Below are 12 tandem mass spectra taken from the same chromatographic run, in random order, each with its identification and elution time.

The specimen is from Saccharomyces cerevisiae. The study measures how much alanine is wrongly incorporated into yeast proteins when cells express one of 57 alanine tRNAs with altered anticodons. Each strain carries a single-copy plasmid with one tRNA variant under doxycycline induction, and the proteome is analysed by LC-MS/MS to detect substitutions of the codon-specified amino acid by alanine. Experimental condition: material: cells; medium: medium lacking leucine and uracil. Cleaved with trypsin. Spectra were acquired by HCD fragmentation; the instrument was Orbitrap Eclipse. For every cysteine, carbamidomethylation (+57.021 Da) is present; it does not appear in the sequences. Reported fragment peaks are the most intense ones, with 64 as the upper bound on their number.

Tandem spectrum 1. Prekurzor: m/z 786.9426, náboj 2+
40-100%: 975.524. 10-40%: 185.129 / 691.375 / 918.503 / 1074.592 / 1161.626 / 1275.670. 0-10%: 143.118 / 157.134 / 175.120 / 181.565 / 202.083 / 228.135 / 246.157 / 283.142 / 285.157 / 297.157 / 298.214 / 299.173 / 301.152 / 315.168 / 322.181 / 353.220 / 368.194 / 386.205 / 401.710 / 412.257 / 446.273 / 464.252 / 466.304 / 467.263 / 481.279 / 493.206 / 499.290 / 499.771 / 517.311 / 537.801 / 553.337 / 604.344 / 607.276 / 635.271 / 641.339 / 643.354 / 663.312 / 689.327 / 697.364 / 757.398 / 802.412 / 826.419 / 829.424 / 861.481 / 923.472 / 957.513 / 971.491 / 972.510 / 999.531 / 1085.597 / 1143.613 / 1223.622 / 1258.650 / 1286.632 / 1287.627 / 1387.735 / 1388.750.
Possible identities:
1) LALNSVGGK[Acetyl]SSASIAR: confident
Matched peaks:
ion	m/z
K(ac) immonium	143.118
a2	157.134
y1	175.120
b2	185.129
NS internal	202.083
LN internal	228.135
y2	246.157
NSV-H2O internal	283.142
GGK[Acetyl] internal	285.157
LNS-H2O internal	297.157
b3	298.214
ALN internal	299.173
NSV internal	301.152
LNS internal	315.168
ALNS internal	386.205
b4	412.257
y4	446.273
b5-H2O	481.279
b5	499.290
y5	517.311
y11^2+	537.801
y6	604.344
y7	691.375
y8	861.481
y9	918.503
y10-H2O	957.513
y10	975.524
y11	1074.592
y12-H2O	1143.613
y12	1161.626
y13-NH3	1258.650
y13	1275.670
y14	1388.750
Recorded at 45.4 min

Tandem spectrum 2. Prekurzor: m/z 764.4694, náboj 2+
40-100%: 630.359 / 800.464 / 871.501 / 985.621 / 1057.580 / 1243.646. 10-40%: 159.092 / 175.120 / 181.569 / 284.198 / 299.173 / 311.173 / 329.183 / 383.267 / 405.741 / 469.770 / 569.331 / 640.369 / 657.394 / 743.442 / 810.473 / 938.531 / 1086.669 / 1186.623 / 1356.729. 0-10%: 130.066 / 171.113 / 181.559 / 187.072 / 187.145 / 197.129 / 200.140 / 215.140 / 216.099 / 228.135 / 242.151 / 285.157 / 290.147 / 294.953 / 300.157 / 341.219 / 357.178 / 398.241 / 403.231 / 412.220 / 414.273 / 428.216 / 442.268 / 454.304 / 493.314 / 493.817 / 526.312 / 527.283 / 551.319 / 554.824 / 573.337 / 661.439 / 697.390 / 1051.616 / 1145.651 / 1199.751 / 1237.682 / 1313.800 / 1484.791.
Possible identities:
1) LTNITPGK[Acetyl]LLFIR: confident
Matched peaks:
ion	m/z
y1	175.120
a2	187.145
b2-H2O	197.129
b2	215.140
b3-H2O	311.173
b3	329.183
GK[Acetyl]L internal	341.219
a4	414.273
b4	442.268
GK[Acetyl]LL internal	454.304
y8^2+	493.314
y8^2+ iso1	493.817
b6	640.369
y5	661.439
b7	697.390
y8	985.621
y9	1086.669
y10	1199.751
y11	1313.800
Recorded at 83.2 min

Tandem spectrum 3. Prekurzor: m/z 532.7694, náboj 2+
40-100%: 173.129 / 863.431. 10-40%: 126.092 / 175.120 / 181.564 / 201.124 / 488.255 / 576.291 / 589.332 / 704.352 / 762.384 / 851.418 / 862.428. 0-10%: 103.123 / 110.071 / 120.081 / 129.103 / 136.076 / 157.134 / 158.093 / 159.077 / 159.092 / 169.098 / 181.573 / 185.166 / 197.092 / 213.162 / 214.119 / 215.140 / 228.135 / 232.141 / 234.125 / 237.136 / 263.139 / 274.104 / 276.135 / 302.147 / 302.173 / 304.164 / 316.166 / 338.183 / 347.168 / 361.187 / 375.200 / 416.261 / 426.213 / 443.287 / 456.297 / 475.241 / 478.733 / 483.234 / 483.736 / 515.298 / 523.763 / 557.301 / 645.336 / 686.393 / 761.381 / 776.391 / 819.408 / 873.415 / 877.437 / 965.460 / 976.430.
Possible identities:
1) VNFQTHYR: confident
Matched peaks:
ion	m/z
H immonium	110.071
F immonium	120.081
Y immonium	136.076
y1-NH3	158.093
y1	175.120
b2-NH3	197.092
b2	214.119
y2	338.183
b3	361.187
y6^2+	426.213
y3	475.241
y7^2+	483.234
y7^2+ iso1	483.736
parent-H2O^2+	523.763
y4	576.291
y5	704.352
y6	851.418
y7	965.460
Recorded at 20.6 min

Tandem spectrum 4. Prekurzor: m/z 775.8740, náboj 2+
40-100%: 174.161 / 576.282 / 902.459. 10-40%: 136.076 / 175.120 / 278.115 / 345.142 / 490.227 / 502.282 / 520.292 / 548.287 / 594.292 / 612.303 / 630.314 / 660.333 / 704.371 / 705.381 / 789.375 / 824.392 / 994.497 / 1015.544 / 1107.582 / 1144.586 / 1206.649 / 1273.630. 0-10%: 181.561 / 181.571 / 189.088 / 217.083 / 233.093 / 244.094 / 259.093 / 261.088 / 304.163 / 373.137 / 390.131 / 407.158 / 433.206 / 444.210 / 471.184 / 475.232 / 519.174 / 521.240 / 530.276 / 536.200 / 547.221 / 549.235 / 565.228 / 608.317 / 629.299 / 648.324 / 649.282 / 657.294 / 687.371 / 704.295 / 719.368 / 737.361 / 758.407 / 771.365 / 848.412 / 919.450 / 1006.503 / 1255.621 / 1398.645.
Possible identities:
1) YNEELLEK[Acetyl]GEER: confident
Matched peaks:
ion	m/z
Y immonium	136.076
y1	175.120
b2-NH3	261.088
b2	278.115
y2	304.163
NEE internal	373.137
b3-NH3	390.131
b3	407.158
y3	433.206
y4	490.227
b4-NH3	519.174
b4	536.200
b5	649.282
y5	660.333
y6-H2O	771.365
y6	789.375
y7	902.459
y8	1015.544
y9	1144.586
y10-H2O	1255.621
y10	1273.630
Recorded at 42.6 min

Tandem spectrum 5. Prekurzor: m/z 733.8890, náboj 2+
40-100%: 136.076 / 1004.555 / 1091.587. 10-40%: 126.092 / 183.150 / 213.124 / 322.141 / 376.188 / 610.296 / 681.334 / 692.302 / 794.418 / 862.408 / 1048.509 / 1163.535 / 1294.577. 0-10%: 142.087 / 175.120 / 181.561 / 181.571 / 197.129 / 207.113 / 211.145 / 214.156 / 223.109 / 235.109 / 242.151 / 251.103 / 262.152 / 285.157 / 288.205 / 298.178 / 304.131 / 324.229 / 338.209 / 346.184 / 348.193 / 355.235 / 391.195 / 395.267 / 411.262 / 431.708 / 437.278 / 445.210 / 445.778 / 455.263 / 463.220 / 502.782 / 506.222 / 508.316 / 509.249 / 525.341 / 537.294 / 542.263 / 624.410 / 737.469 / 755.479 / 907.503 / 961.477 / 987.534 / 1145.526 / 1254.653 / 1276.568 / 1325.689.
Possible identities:
1) [Acetyl]-VAYSPIIATYGNR: confident
Matched peaks:
ion	m/z
Y immonium	136.076
b1	142.087
y1	175.120
PI-CO internal	183.150
AY-CO internal	207.113
PI internal	211.145
b2	213.124
YS-CO internal	223.109
AY internal	235.109
YS internal	251.103
SPI internal	298.178
AYS-H2O internal	304.131
AYS internal	322.141
PII internal	324.229
y3	346.184
a3	348.193
b3	376.188
PIIA internal	395.267
SPII internal	411.262
b4-H2O	445.210
b4	463.220
y9^2+	502.782
y4	509.249
y10-H2O^2+	537.294
b5-H2O	542.263
y5	610.296
y6	681.334
y7	794.418
y8	907.503
y9-NH3	987.534
y9	1004.555
y10	1091.587
y11	1254.653
y12	1325.689
Recorded at 74.1 min

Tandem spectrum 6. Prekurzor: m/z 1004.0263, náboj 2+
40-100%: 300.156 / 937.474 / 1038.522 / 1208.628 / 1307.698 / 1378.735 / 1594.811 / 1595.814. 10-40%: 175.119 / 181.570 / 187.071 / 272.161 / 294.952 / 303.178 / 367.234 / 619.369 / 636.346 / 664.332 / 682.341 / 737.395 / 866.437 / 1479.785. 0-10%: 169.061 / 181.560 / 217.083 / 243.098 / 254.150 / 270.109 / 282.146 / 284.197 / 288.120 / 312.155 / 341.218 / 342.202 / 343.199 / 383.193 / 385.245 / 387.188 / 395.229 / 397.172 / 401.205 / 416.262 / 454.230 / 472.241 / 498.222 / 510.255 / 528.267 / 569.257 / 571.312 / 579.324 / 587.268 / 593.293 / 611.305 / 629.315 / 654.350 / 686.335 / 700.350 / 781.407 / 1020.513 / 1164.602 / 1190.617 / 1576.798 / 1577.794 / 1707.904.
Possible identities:
1) EGLIDTAVK[Acetyl]TAETGYIQR: confident
Matched peaks:
ion	m/z
b2-H2O	169.061
y1	175.119
b2	187.071
DT internal	217.083
DTA-H2O internal	270.109
a3	272.161
b3-H2O	282.146
GLI internal	284.197
DTA internal	288.120
b3	300.156
y2	303.178
AVK[Acetyl] internal	341.218
LID internal	342.202
K[Acetyl]TA internal	343.199
DTAV internal	387.188
b4-H2O	395.229
IDTA internal	401.205
y3	416.262
K[Acetyl]TAE internal	472.241
b5-H2O	510.255
b5	528.267
b11^2+	571.312
y4	579.324
b6-H2O	611.305
b6	629.315
y5	636.346
y11^2+	654.350
b7-H2O	682.341
b7	700.350
y6	737.395
b8-H2O	781.407
y7	866.437
y8	937.474
y9-H2O	1020.513
y9	1038.522
y10-H2O	1190.617
y10	1208.628
y11	1307.698
y12	1378.735
y13	1479.785
y14-H2O	1576.798
y14-NH3	1577.794
y14	1594.811
y14 iso1	1595.814
y15	1707.904
Recorded at 72.6 min

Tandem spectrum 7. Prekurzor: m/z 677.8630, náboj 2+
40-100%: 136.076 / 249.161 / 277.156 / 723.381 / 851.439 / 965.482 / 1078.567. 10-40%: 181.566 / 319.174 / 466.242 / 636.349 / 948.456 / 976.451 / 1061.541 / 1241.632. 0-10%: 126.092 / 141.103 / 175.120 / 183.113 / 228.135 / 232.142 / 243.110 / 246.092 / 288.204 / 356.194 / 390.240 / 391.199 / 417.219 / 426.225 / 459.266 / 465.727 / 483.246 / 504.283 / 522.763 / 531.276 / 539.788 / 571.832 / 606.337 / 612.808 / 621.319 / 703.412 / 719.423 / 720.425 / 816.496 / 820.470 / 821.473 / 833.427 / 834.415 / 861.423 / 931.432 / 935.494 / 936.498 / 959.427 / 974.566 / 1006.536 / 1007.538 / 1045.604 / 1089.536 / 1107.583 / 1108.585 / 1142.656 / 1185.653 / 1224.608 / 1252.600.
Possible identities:
1) IYLNQSK[Acetyl]FSGR: confident
Matched peaks:
ion	m/z
K(ac)-NH3 immonium	126.092
Y immonium	136.076
y1	175.120
LN internal	228.135
y2	232.142
NQ internal	243.110
a2	249.161
b2	277.156
y3	319.174
LNQ internal	356.194
b3	390.240
YLN internal	391.199
y7-H2O^2+	417.219
y7^2+	426.225
y4	466.242
y8^2+	483.246
b4	504.283
y9-NH3^2+	531.276
y9^2+	539.788
y10-NH3^2+	612.808
y10^2+	621.319
y5	636.349
y6	723.381
y7-H2O	833.427
y7-NH3	834.415
y7	851.439
y8-NH3	948.456
y8	965.482
y9-NH3	1061.541
y9	1078.567
y10-NH3	1224.608
y10	1241.632
Recorded at 45.9 min

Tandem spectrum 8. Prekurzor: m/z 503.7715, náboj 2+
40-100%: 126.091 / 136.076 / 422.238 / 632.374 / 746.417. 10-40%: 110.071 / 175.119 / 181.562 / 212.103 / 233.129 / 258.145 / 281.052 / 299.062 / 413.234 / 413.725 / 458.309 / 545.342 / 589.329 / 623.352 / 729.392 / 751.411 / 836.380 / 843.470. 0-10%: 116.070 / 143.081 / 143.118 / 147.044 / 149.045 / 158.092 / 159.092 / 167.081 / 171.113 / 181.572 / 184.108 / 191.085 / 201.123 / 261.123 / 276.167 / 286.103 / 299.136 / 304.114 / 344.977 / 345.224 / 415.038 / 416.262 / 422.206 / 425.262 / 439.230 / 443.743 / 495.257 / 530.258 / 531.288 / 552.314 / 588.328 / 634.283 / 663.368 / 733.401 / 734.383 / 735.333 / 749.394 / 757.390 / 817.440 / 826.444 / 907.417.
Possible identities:
1) YPNSSLK[Acetyl]R: confident
Matched peaks:
ion	m/z
K(ac)-NH3 immonium	126.091
Y immonium	136.076
K(ac) immonium	143.118
y1-NH3	158.092
y1	175.119
PN-CO internal	184.108
SL internal	201.123
PN internal	212.103
a2	233.129
b2	261.123
PNS internal	299.136
y2	345.224
y7-H2O^2+	413.234
y7-NH3^2+	413.725
y7^2+	422.238
y3	458.309
parent-NH3^2+	495.257
y4	545.342
y5	632.374
y6-NH3	729.392
y6	746.417
y7-NH3	826.444
y7	843.470
Looks chimeric with: VATTGEWDK [z=2] - b2 171.113, y5 634.283, y6 735.333, y7 836.380, y8 907.417
Recorded at 21.3 min

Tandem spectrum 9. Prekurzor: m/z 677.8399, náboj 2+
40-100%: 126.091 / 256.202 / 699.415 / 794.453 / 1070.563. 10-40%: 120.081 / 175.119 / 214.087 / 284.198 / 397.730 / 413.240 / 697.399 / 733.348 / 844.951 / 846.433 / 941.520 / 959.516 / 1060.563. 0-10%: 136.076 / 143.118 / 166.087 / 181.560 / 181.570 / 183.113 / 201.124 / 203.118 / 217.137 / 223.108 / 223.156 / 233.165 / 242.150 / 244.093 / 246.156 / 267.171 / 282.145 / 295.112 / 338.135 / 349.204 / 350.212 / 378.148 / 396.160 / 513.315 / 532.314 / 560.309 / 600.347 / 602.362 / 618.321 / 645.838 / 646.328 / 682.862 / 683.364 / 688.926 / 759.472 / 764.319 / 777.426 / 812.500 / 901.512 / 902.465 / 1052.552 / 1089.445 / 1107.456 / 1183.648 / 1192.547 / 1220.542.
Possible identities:
1) FM[Oxidation]TILDNSLER: confident
Matched peaks:
ion	m/z
F immonium	120.081
y1	175.119
b2	295.112
b3-H2O	378.148
b3	396.160
y5	618.321
parent-CH4SO^2+	645.838
y6	733.348
y7	846.433
y8	959.516
y9	1060.563
Recorded at 55.3 min

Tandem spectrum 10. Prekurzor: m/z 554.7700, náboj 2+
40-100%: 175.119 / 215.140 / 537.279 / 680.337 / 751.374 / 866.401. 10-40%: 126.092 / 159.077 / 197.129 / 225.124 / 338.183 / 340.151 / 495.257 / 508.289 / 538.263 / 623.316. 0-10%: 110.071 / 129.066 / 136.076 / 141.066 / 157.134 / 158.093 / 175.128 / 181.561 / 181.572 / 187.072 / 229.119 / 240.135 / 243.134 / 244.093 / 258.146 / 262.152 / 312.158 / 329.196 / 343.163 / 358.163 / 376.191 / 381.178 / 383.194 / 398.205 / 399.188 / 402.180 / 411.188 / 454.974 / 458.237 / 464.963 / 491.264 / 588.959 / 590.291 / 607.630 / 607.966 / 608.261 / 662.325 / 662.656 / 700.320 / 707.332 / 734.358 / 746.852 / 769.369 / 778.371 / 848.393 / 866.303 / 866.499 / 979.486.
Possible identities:
1) ELDAGDK[Acetyl]YR: confident
Matched peaks:
ion	m/z
K(ac)-NH3 immonium	126.092
AG internal	129.066
Y immonium	136.076
y1-NH3	158.093
DA-CO internal	159.077
y1	175.119
DA internal	187.072
a2	215.140
b2-H2O	225.124
LD internal	229.119
b2	243.134
DAG internal	244.093
y4^2+	312.158
y2	338.183
b3-H2O	340.151
GDK[Acetyl] internal	343.163
b3	358.163
y6^2+	376.191
b4-H2O	411.188
y3-NH3	491.264
y3	508.289
y4	623.316
y5-H2O	662.325
y5	680.337
y6	751.374
y7-H2O	848.393
y7	866.401
y8	979.486
Recorded at 25.2 min

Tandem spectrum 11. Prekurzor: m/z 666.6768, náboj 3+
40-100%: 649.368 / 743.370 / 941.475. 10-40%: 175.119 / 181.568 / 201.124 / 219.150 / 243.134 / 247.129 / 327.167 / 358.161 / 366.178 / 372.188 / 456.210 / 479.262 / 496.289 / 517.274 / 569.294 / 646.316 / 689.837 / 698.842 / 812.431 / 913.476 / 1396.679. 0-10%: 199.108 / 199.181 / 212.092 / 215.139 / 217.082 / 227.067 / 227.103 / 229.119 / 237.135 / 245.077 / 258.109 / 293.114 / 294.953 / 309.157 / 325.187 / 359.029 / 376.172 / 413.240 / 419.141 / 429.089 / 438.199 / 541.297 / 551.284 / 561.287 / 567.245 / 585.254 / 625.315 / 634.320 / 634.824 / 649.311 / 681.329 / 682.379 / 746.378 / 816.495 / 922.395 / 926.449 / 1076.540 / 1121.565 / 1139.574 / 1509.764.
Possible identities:
1) VHELK[Acetyl]YEPTQEIIEDI: confident
Matched peaks:
ion	m/z
PT internal	199.108
EL-CO internal	215.139
ED-CO internal	217.082
ED-H2O internal	227.067
EP internal	227.103
y2-H2O	229.119
b2	237.135
EL internal	243.134
ED internal	245.077
y2	247.129
QE internal	258.109
YE internal	293.114
PTQ-H2O internal	309.157
b5^2+	325.187
PTQ internal	327.167
y3-H2O	358.161
b3	366.178
y3	376.172
ELK[Acetyl] internal	413.240
EPTQ internal	456.210
b4	479.262
b9-H2O^2+	561.287
PTQEI internal	569.294
b10-H2O^2+	625.315
b10^2+	634.320
b5	649.368
PTQEII internal	682.379
b11-H2O^2+	689.837
b11^2+	698.842
b12-H2O^2+	746.378
b6	812.431
a7	913.476
b7	941.475
b9-H2O	1121.565
b9	1139.574
b11	1396.679
b12	1509.764
Recorded at 74.1 min

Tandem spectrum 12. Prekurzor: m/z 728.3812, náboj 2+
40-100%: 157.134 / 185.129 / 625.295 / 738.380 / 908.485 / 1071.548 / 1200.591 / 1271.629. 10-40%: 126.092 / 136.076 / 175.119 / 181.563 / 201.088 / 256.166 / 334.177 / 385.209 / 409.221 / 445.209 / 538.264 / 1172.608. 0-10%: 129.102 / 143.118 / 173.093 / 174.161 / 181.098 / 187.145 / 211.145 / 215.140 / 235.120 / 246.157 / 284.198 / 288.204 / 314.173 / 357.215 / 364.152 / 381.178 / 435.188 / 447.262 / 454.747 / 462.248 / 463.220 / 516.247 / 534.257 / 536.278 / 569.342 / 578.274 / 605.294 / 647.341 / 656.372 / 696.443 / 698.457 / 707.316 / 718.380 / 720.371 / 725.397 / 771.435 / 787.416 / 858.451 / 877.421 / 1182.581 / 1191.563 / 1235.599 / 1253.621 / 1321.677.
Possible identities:
1) AIAEYK[Acetyl]LSEYAR: confident
Matched peaks:
ion	m/z
K(ac)-NH3 immonium	126.092
Y immonium	136.076
K(ac) immonium	143.118
a2	157.134
AE-CO internal	173.093
y1	175.119
b2	185.129
AE internal	201.088
y2	246.157
b3	256.166
K[Acetyl]L internal	284.198
IAE internal	314.173
YK[Acetyl] internal	334.177
a4	357.215
AEY internal	364.152
b4	385.209
y3	409.221
EYK[Acetyl]-H2O internal	445.209
YK[Acetyl]L internal	447.262
y7^2+	454.747
EYK[Acetyl] internal	463.220
AEYK[Acetyl] internal	534.257
y8^2+	536.278
y4	538.264
y5	625.295
b6	718.380
y6-H2O	720.371
y6	738.380
y7	908.485
y8	1071.548
y9-H2O	1182.581
y9	1200.591
y10-H2O	1253.621
y10	1271.629
Recorded at 52.6 min